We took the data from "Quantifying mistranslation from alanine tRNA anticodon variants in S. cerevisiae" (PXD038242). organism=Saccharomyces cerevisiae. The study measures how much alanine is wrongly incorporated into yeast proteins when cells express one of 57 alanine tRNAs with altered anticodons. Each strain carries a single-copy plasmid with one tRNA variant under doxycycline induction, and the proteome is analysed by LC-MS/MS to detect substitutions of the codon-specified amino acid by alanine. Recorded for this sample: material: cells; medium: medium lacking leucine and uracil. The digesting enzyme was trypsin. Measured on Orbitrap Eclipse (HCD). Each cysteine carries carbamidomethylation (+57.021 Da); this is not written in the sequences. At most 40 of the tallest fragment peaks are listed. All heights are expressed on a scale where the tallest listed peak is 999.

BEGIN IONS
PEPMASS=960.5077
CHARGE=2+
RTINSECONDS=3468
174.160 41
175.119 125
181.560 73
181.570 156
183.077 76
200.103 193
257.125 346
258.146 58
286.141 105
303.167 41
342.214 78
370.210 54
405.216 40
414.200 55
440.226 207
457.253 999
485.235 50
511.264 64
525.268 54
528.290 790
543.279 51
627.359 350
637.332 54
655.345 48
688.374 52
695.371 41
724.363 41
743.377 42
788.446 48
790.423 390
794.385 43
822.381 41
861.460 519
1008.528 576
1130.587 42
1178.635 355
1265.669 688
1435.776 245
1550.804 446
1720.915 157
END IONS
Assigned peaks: 175.12 y1 +R, 457.25 y4 +PGQ, 528.29 y5 +A, 627.36 y6 +V, 790.42 y7 +Y, 861.46 y8 +A, 1008.53 y9 +F, 1178.64 y10 +K(+42.01), 1265.67 y11 +S, 1435.78 y12 +K(+42.01), 1550.80 y13 +D, 1720.92 y15 +GI, 200.10 b2 +AQ, 257.13 b3 +G, 370.21 b4 +I, 485.24 b5 +D, 655.35 b6 +K(+42.01), 1130.59 b10, 440.23 y4-NH3, 511.26 y5-NH3, 183.08 b2-NH3, 637.33 b6-H2O, 724.36 b7-H2O, 342.21 a4, 258.15 K(+42.01)S internal, 286.14 DK(+42.01) internal, 405.22 SK(+42.01)F internal, 414.20 QGID internal, 543.28 DK(+42.01)SK(+42.01) internal
Possible sequences:
1) AQGIDK(+42.01)SK(+42.01)FAYVAPGQR - 90%
Formula: C86H134N24O26
Backbone bonds with an ion: 13 of 16
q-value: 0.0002
Protein: Dicarboxylic amino acid permease (DIP5, P53388)
Residues: 483-499
Residues the ladder does not order: A1-Q2, P14-Q16